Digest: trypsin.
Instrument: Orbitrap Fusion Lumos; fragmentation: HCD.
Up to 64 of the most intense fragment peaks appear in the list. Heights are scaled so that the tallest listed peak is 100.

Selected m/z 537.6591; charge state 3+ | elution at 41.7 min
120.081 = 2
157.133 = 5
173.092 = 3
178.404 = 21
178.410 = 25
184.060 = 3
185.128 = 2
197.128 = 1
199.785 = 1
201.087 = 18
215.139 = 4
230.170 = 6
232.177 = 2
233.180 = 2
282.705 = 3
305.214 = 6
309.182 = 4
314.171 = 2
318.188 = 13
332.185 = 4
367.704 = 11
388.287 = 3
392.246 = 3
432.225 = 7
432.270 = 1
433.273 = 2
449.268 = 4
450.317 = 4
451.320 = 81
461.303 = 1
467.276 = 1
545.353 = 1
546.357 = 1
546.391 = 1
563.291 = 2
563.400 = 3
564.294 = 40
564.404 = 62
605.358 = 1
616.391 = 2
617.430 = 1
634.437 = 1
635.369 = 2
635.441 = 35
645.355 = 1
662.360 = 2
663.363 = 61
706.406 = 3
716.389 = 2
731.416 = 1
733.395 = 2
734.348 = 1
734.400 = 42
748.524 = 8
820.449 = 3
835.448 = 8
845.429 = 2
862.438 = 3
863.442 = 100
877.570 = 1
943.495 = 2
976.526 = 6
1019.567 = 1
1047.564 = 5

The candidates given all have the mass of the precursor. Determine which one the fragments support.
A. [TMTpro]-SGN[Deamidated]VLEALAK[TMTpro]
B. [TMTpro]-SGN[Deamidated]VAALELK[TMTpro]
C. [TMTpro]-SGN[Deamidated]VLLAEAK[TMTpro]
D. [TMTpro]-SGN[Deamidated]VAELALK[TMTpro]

[TMTpro]-SGN[Deamidated]VAELALK[TMTpro], listed as D.

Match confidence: 0.99
Annotation: int. LA-CO at 157.133, int. AE-CO at 173.092, int. LA at 185.128, int. AE at 201.087, y2^2+ at 282.705, whole tag at 305.214, int. AEL at 314.171, b1 at 392.246, b2 at 449.268, y1 at 451.320, y2-H2O at 546.391, b3 at 564.294, y2 at 564.404, y3-H2O at 617.430, a4 at 635.369, y3 at 635.441, b4-H2O at 645.355, b4 at 663.363, a5 at 706.406, b5-H2O at 716.389, b5 at 734.400, y4 at 748.524, a6 at 835.448, b6-H2O at 845.429, b6 at 863.442, y5 at 877.570, b7 at 976.526, a8 at 1019.567, b8 at 1047.564